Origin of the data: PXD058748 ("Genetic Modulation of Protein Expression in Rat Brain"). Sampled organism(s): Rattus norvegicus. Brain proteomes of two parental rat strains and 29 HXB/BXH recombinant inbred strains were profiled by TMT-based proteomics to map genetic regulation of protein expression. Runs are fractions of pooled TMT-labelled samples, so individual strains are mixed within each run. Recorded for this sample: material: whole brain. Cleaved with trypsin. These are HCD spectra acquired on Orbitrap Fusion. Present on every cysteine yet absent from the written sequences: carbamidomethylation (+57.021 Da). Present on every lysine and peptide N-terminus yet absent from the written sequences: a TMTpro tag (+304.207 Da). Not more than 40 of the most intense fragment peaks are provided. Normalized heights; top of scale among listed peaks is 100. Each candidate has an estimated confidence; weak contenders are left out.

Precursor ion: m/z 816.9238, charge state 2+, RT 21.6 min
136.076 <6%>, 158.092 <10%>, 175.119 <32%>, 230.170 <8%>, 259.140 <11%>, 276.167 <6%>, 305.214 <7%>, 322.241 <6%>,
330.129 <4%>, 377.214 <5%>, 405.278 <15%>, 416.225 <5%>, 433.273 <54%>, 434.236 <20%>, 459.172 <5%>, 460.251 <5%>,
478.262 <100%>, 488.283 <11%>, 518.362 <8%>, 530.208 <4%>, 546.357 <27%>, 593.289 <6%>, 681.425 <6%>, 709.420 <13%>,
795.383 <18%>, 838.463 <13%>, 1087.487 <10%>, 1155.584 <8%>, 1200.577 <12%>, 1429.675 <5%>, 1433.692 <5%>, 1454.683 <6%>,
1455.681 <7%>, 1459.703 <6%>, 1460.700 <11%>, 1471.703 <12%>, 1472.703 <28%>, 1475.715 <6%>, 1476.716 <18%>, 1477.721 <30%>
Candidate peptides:
#1 QLYETTDTTTR 99%
Modified residues: only the fixed ones | Molecular formula: C63[13C]7H114N16[15N]2O26 | Error: +0.2 ppm | Share of listed intensity explained: 65% | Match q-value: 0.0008 | From protein: Exportin 7 (Xpo7, F1LQM9) | Organism: Rattus norvegicus | Precursor neutral mass: 1631.833 Da
Assigned peaks: Imm-Y = 136.076, y(1)-NH3 = 158.092, y(1) = 175.119, y(2)-NH3 = 259.140, y(2) = 276.167, tag ion = 305.214, y(3) = 377.214, a(1) = 405.278, b(1) = 433.273, y(4)-H2O = 460.251, y(4) = 478.262, a(2) = 518.362, b(2) = 546.357, y(5) = 593.289, a(3) = 681.425, b(3) = 709.420, y(7) = 795.383, b(4) = 838.463, y(9) = 1087.487, b(7) = 1155.584, y(10) = 1200.577